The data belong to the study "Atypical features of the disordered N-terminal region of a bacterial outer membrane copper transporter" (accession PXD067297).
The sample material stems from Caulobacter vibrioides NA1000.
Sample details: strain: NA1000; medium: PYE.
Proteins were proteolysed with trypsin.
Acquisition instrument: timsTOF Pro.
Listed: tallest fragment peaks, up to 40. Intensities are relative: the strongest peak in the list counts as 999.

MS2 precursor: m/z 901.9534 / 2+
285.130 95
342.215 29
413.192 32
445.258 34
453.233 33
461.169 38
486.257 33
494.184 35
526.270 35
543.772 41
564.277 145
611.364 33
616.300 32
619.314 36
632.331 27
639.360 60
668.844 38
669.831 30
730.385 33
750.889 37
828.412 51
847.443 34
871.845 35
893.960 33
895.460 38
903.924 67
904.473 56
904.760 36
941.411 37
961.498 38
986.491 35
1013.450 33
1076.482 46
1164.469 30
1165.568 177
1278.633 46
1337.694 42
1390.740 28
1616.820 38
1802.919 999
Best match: FHQLIDLTGVDYPER
Probability correct: 90%
Modified residues: none; Theoretical neutral mass: 1801.8999 Da; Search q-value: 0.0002
Labelled peaks: 285.130 [b_2], 413.192 [b_3], 526.270 [b_4], 564.277 [y_4], 611.364 [a_5], 639.360 [b_5], 750.889 [y_13-H2O++], 828.412 [y_14++], 1390.740 [y_12]